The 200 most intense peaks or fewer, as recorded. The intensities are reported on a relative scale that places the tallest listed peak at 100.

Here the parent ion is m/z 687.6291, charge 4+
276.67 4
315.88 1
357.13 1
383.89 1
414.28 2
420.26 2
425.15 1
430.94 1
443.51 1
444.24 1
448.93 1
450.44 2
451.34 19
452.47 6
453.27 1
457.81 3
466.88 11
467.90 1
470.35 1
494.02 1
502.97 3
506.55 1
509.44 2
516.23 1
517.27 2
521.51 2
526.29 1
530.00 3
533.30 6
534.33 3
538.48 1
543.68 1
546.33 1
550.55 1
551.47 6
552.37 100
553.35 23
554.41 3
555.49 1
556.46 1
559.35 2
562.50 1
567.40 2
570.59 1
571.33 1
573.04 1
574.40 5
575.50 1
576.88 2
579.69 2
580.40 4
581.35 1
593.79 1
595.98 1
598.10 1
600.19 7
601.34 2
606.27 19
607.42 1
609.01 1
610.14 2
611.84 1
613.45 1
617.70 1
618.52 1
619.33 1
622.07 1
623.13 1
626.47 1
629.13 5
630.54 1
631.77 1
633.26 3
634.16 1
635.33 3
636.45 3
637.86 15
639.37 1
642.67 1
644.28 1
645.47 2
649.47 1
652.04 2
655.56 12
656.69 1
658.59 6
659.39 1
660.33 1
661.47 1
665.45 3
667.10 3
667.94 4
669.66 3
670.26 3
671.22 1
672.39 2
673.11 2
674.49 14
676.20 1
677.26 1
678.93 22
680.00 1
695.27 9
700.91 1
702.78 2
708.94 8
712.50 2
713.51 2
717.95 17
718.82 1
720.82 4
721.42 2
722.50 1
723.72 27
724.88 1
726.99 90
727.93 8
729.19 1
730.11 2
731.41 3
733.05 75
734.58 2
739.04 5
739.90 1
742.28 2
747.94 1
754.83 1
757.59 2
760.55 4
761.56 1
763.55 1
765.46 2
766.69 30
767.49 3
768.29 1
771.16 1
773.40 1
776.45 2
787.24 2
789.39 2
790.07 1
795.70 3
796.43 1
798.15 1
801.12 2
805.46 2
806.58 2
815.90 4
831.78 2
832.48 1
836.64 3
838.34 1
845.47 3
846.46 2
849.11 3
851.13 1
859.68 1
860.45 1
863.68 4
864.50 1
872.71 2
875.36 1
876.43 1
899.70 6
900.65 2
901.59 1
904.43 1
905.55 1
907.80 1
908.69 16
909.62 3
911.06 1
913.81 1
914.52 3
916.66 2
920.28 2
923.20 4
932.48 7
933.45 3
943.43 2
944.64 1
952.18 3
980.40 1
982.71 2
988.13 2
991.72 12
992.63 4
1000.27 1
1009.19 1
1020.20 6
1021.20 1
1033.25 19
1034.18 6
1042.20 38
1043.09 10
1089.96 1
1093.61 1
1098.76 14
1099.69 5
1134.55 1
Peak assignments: y2 552.37 | b16++ 1042.20 | y4 766.69 | y2 isotope 553.35 | b16-H2O++ 1033.25 | y1 451.34 | y13+++ 606.27 | y13++ 908.69 | y9++ 674.49 | b17++ 1098.76 | b15++ 991.72 | b6++ 466.88 | b6 932.48 | b2 533.30 | b4 731.41 | b5 845.47 | b6 isotope 933.45 | y14++ 952.18 | b5 isotope 846.46
Ranked matches:
#1 (+304.21)-DIPTNSPELEETLTHTITK(+304.21) | secure, 99%
PTMs: a TMTpro tag on the N-terminus and a TMTpro tag on K19 | Formula: C108[13C]14H201N25[15N]4O41 | Precursor error: -0.5 ppm | Backbone bonds with an ion: 9 of 18 | From protein: Kininogen-1 (KNG1, P01042) | Position in protein: 270-288 | Measured neutral mass: 2746.487 Da

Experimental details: The sample was taken from Homo sapiens. Recorded for this sample: material: retina (macular punch inferior to fovea); mixed in multiplex: post-mortem interval 12 h and 18 h, 7 donors; fraction: high pH fraction 23% acetonitrile. Proteins were proteolysed with trypsin. These are CID spectra acquired on Orbitrap Eclipse. Fragments were measured at unit resolution, so match them within 0.5 m/z.